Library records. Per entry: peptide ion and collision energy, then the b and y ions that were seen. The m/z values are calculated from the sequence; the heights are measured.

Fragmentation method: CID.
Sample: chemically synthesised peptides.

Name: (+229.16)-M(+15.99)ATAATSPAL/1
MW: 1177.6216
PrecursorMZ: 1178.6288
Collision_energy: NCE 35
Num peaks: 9
377.206 1 b1
448.243 3 b2
549.290 7 b3
620.328 15 b4
691.365 29 b5
792.412 45 b6
802.430 1 y9
879.444 100 b7
1047.534 28 b9

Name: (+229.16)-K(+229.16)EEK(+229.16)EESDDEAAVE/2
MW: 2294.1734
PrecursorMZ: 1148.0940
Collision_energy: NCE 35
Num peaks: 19
587.428 7 b1
716.471 9 b2
774.448 5 b7²⁺
831.961 41 b8²⁺
835.332 1 y8
845.513 5 b3
889.475 100 b9²⁺
953.996 32 b10²⁺
989.515 50 b11²⁺
1025.033 62 b12²⁺
1074.567 90 b13²⁺
1202.771 3 b4
1331.814 3 b5
1450.675 3 y11
1460.856 2 b6
1579.717 3 y12
1662.915 1 b8
1708.760 1 y13
1777.942 1 b9

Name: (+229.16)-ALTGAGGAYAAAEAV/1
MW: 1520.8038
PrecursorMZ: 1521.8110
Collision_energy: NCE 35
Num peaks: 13
515.339 6 b3
572.361 9 b4
643.398 18 b5
700.419 14 b6
757.441 28 b7
828.478 57 b8
991.541 76 b9
1062.578 81 b10
1133.615 83 b11
1204.652 58 b12
1221.611 2 y14
1333.695 100 b13
1404.732 67 b14

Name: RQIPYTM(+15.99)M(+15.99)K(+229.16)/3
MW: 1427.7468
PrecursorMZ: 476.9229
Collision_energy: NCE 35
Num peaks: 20
248.156 2 b4²⁺
262.159 8 y2²⁺
285.167 2 b2
329.687 2 b5²⁺
335.677 24 y3²⁺
376.276 21 y1
380.211 3 b6²⁺
386.201 24 y4²⁺
398.251 63 b3
453.729 19 b7²⁺
495.304 2 b4
516.259 100 y6²⁺
523.311 28 y2
527.246 16 b8²⁺
572.801 4 y7²⁺
636.830 2 y8²⁺
658.367 18 b5
670.347 4 y3
759.415 12 b6
906.450 3 b7

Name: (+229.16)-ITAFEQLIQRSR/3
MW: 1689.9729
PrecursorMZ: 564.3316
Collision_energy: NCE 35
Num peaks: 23
175.119 8 y1
262.151 12 y2
330.201 6 y5²⁺
343.254 12 b1
386.743 10 y6²⁺
418.252 4 y3
444.302 10 b2
450.772 100 y7²⁺
515.339 75 b3
546.311 16 y4
588.828 6 y9²⁺
624.346 14 y10²⁺
659.395 18 y5
662.407 82 b4
674.870 69 y11²⁺
715.422 41 b10²⁺
758.938 53 b11²⁺
772.479 8 y6
791.450 88 b5
900.537 4 y7
919.509 49 b6
1032.593 16 b7
1145.677 4 b8

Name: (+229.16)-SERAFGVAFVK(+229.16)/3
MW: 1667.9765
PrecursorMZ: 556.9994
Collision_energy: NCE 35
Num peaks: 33
301.677 22 b3²⁺
311.710 2 y3²⁺
317.202 4 b1
337.195 4 b4²⁺
347.228 1 y4²⁺
376.276 90 y1
396.763 8 y5²⁺
410.729 5 b5²⁺
425.273 6 y6²⁺
439.240 27 b6²⁺
446.245 13 b2
475.344 100 y2
488.774 29 b7²⁺
524.293 66 b8²⁺
534.326 1 y8²⁺
597.827 74 b9²⁺
602.346 2 b3
612.377 31 y9²⁺
622.413 71 y3
647.361 44 b10²⁺
673.383 2 b4
676.898 8 y10²⁺
693.450 64 y4
792.518 11 y5
820.451 2 b5
849.540 10 y6
877.473 5 b6
976.541 10 b7
996.608 6 y7
1047.578 10 b8
1067.645 6 y8
1194.647 7 b9
1293.715 7 b10

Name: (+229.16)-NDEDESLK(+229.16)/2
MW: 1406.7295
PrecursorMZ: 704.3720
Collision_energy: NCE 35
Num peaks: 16
344.213 28 b1
376.276 63 y1
410.734 2 y5²⁺
459.240 100 b2
475.256 3 y6²⁺
489.360 17 y2
532.769 10 y7²⁺
576.392 60 y3
588.283 39 b3
705.434 1 y4
820.461 29 y5
832.352 42 b5
919.384 15 b6
949.504 60 y6
1032.468 18 b7
1064.531 20 y7

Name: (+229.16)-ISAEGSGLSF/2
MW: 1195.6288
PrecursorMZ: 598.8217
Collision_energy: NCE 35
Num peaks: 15
253.118 49 y2
343.254 4 b1
366.202 2 y3
423.224 4 y4
430.286 2 b2
501.323 6 b3
510.256 4 y5
567.277 13 y6
630.366 13 b4
687.387 2 b5
696.320 4 y7
774.419 15 b6
831.441 28 b7
944.525 100 b8
1031.557 6 b9

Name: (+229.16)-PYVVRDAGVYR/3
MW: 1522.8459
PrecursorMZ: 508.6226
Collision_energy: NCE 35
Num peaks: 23
175.119 15 y1
219.129 1 y3²⁺
247.640 2 y4²⁺
338.182 7 y2
418.722 4 y7²⁺
422.766 22 b5²⁺
437.251 6 y3
468.257 5 y8²⁺
480.279 52 b6²⁺
490.286 36 b2
494.272 50 y4
517.791 3 y9²⁺
544.309 28 b8²⁺
565.309 63 y5
589.355 46 b3
593.843 51 b9²⁺
599.322 8 y10²⁺
675.374 100 b10²⁺
680.336 36 y6
688.423 20 b4
1030.588 1 b7
1087.610 3 b8
1186.678 4 b9

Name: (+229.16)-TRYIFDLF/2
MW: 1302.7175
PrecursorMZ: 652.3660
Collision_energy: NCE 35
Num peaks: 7
455.771 2 b5²⁺
513.284 100 b6²⁺
569.827 13 b7²⁺
763.466 1 b4
910.535 1 b5
1025.562 3 b6
1138.646 2 b7

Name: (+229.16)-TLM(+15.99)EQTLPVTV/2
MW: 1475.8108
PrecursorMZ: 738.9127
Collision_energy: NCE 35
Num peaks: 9
219.134 2 y2
415.255 53 y4
528.339 2 y5
629.387 8 y6
848.439 2 b5
949.486 2 b6
1033.523 1 y9
1062.570 100 b7
1258.691 5 b9

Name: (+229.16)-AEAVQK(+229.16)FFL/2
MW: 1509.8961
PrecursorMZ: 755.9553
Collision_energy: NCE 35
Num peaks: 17
301.207 8 b1
430.250 25 b2
456.281 1 y5²⁺
501.287 20 b3
505.815 4 y6²⁺
543.340 51 b6²⁺
600.355 20 b4
605.855 2 y8²⁺
616.874 60 b7²⁺
690.408 100 b8²⁺
728.414 22 b5
783.497 14 y4
911.555 19 y5
1010.624 13 y6
1081.661 23 y7
1085.672 1 b6
1210.703 12 y8